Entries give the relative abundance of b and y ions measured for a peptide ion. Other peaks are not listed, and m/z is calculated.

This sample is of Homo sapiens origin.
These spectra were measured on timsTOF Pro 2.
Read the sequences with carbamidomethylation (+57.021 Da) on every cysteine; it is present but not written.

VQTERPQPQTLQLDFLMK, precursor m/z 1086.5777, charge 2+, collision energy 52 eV
1406.74 [30] <b(12)>
1165.60 [48] <b(10)>
1064.55 [37] <b(9)>
1007.56 [15] <y(8)>
894.48 [43] <y(7)>
839.44 [44] <b(7)>
653.33 [22] <y(5)>
614.33 [60] <b(5)>
391.24 [76] <y(3)>
278.15 [100] <y(2)>

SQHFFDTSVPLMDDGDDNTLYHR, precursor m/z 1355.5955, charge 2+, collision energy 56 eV
1661.72 [41] <y(14)>
1451.59 [57] <y(12)>
1049.47 [91] <b(9)>
1033.47 [42] <y(8)>
950.40 [23] <b(8)>
918.44 [63] <y(7)>
863.37 [51] <b(7)>
803.42 [100] <y(6)>
762.32 [65] <b(6)>
647.29 [74] <b(5)>
588.33 [34] <y(4)>
500.23 [34] <b(4)>
353.16 [89] <b(3)>

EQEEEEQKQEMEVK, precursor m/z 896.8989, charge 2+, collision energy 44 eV
1277.60 [54] <y(10)>
1148.56 [66] <y(9)>
1019.52 [52] <y(8)>
902.34 [44] <b(7)>
891.46 [56] <y(7)>
774.28 [56] <b(6)>
763.37 [95] <y(6)>
645.24 [100] <b(5)>
635.31 [37] <y(5)>
516.19 [66] <b(4)>
506.26 [53] <y(4)>
375.22 [69] <y(3)>

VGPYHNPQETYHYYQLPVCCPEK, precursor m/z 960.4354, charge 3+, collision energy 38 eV
1456.66 [52] <y(11)>
1293.60 [47] <y(10)>
1163.52 [50] <y(18)++>
1002.47 [43] <y(8)>
995.96 [61] <b(16)++>
939.42 [66] <b(15)++>
893.43 [46] <b(8)>
889.39 [29] <y(7)>
793.85 [82] <b(13)++>
728.83 [57] <y(11)++>
712.32 [50] <b(12)++>
693.27 [43] <y(5)>
668.32 [59] <b(6)>
554.27 [100] <b(5)>
373.21 [76] <y(3)>

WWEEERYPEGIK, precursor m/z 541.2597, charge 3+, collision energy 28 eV
1249.61 [31] <y(10)>
991.52 [42] <y(8)>
916.39 [31] <b(6)>
862.48 [61] <y(7)>
738.33 [85] <b(11)++>
718.35 [63] <y(11)++>
625.31 [73] <y(10)++>
560.79 [72] <y(9)++>
543.31 [39] <y(5)>
496.26 [100] <y(8)++>
446.26 [74] <y(4)>
373.17 [24] <b(2)>
317.22 [79] <y(3)>
272.16 [11] <y(5)++>

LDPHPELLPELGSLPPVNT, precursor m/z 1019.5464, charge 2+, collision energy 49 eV
1511.81 [26] <b(14)>
915.49 [22] <b(8)>
802.41 [84] <b(7)>
784.42 [30] <y(8)>
640.37 [17] <y(6)>
527.28 [100] <y(5)>
430.23 [45] <y(4)>

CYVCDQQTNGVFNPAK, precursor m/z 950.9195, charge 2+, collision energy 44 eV
1478.67 [70] <y(13)>
1203.61 [7] <y(11)>
1075.55 [54] <y(10)>
1055.39 [48] <b(8)>
947.49 [70] <y(9)>
846.45 [92] <y(8)>
732.40 [62] <y(7)>
698.23 [54] <b(5)>
429.25 [60] <y(4)>
423.17 [55] <b(3)>
324.10 [100] <b(2)>
315.20 [59] <y(3)>

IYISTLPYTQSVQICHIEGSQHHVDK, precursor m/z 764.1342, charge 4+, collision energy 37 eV
1446.65 [54] <y(12)>
1286.62 [32] <y(11)>
1238.61 [80] <y(21)++>
1182.06 [56] <y(20)++>
1133.54 [53] <y(19)++>
1052.01 [100] <y(18)++>
1036.48 [39] <y(9)>
937.45 [40] <y(16)++>
907.44 [61] <y(8)>
893.94 [61] <y(15)++>
844.40 [45] <y(14)++>
788.46 [45] <b(7)>
780.37 [46] <y(13)++>
763.38 [51] <y(6)>
691.40 [56] <b(6)>
635.33 [21] <y(5)>
498.27 [51] <y(4)>
477.27 [52] <b(4)>
390.24 [62] <b(3)>
361.21 [51] <y(3)>
277.15 [59] <b(2)>

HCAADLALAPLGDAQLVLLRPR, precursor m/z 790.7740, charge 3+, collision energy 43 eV
1447.87 [44] <y(13)>
1350.82 [54] <y(12)>
1305.63 [30] <b(13)>
1237.74 [65] <y(11)>
1117.13 [45] <y(21)++>
1065.69 [34] <y(9)>
1037.11 [47] <y(20)++>
1001.59 [35] <y(19)++>
994.65 [31] <y(8)>
966.08 [31] <y(18)++>
923.44 [100] <b(9)>
908.56 [45] <y(17)++>
866.59 [19] <y(7)>
852.40 [25] <b(8)>
852.02 [29] <y(16)++>
816.50 [58] <y(15)++>
759.96 [62] <y(14)++>
753.51 [22] <y(6)>
739.32 [66] <b(7)>
724.44 [32] <y(13)++>
688.84 [39] <b(14)++>
668.28 [47] <b(6)>
654.44 [64] <y(5)>
619.37 [66] <y(11)++>
555.20 [81] <b(5)>
541.36 [70] <y(4)>
533.35 [94] <y(9)++>
510.75 [58] <b(10)++>
440.17 [52] <b(4)>
428.27 [46] <y(3)>
369.13 [57] <b(3)>
298.10 [95] <b(2)>